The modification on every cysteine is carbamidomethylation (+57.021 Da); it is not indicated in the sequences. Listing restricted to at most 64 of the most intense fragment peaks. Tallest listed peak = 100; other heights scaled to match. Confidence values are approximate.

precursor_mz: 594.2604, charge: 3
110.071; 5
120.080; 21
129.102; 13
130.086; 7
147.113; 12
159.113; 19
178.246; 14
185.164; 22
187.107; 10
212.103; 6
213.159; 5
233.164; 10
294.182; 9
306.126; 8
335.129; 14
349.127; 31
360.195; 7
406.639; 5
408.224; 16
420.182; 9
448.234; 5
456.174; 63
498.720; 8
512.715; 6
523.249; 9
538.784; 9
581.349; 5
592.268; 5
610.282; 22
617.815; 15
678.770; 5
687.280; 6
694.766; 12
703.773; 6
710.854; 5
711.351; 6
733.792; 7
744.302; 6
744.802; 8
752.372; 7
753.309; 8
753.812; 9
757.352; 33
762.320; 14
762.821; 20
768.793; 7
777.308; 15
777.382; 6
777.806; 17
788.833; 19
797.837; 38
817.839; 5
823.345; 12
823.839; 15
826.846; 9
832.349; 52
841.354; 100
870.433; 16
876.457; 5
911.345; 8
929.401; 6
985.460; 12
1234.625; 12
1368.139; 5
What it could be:
1) VSAGSQEVDIFSDNFK, carrying a calcium ion in place of two protons (+37.947 Da) at an undetermined site [0.90]
Interpreted peaks:
120.080,imm(F)
129.102,y1-H2O
130.086,y1-NH3
147.113,y1
159.113,a2
187.107,b2
294.182,y2
408.224,y3
523.249,y4
592.268,y5-H2O
610.282,y5
753.309,y13-H2O^2+
753.812,y13-NH3^2+
757.352,y6
762.320,y13^2+
762.821,y13^2+ iso1
788.833,y14-H2O^2+
797.837,y14^2+
832.349,y15-H2O^2+
841.354,y15^2+
870.433,y7
911.345,b9
985.460,y8

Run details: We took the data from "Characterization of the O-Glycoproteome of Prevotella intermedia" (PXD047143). Sample from Prevotella intermedia ATCC 25611 = DSM 20706. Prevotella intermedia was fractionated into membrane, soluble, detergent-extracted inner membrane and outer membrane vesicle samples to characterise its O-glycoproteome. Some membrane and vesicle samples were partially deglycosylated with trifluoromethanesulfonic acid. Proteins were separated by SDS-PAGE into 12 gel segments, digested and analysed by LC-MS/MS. Recorded for this sample: strain: ATCC 25611. The protease here was trypsin. The mass spectrometer was Orbitrap Fusion Lumos.